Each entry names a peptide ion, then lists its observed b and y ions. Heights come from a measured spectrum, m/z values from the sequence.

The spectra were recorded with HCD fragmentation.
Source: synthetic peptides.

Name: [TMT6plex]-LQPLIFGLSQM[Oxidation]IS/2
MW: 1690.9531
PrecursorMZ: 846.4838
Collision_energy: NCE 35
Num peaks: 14
219.1339 6 y2
343.2543 22 b1
366.1693 13 y3
471.3128 99 b2
494.2279 1 y4
568.3656 5 b3
581.2599 1 y5
681.4497 71 b4
794.5338 100 b5
941.6022 32 b6
998.6236 64 b7
1111.7076 21 b8
1198.7397 10 b9
1326.7983 3 b10

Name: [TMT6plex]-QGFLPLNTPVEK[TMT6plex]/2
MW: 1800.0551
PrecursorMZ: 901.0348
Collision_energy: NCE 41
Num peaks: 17
358.2288 32 b1
376.2757 85 y1
415.2502 49 b2
505.3183 24 y2
562.3187 100 b3
604.3867 5 y3
675.4027 57 b4
701.4395 58 y4
772.4555 4 b5
802.4872 12 y5
885.5396 8 b6
916.5301 9 y6
999.5825 10 b7
1029.6141 3 y7
1100.6301 3 b8
1126.6670 19 y8
1239.7510 2 y9

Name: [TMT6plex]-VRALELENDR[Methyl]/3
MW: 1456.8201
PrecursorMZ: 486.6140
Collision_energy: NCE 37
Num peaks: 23
189.1346 100 y1
243.1735 27 b2^2
278.6920 6 b3^2
304.1616 6 y2
329.2386 8 b1
330.6692 2 y5^2
335.2341 5 b4^2
399.7554 40 b5^2
418.2045 31 y3
456.2974 13 b6^2
520.8187 28 b7^2
547.2471 43 y4
565.3016 3 y9^2
577.8402 18 b8^2
635.3536 51 b9^2
660.3311 41 y5
669.4609 1 b4
789.3737 19 y6
798.5035 6 b5
902.4578 7 y7
911.5876 2 b6
973.4949 8 y8
1040.6301 3 b7